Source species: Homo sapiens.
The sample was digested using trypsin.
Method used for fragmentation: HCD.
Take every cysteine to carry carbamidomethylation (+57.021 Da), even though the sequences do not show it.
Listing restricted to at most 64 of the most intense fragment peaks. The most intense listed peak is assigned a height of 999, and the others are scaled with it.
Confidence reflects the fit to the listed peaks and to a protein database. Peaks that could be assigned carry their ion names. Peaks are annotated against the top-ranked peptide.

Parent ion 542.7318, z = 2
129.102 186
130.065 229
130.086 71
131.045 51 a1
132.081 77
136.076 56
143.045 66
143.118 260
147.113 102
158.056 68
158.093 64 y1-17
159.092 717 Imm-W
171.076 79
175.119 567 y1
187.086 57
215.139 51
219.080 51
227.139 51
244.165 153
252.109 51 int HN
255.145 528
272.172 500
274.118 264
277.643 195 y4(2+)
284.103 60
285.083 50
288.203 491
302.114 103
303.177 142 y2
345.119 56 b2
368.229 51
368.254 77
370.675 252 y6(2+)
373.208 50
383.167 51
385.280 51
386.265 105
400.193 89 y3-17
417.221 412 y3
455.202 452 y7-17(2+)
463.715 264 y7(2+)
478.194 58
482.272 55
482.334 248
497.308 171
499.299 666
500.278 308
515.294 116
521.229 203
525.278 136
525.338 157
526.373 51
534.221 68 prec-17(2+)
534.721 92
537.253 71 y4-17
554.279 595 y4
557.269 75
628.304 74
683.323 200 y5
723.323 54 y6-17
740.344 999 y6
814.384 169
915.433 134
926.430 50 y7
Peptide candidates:
1. (carb)-DWGEHNQR: almost certain, 99%
Theoretical neutral mass: 1083.4482 Da; Matched intensity: 45%; From protein: Scaffold attachment factor B2 (SAFB2, Q14151); Protein's organism: Homo sapiens; Neutral mass: 1083.449 Da; Stretches of unproven order: none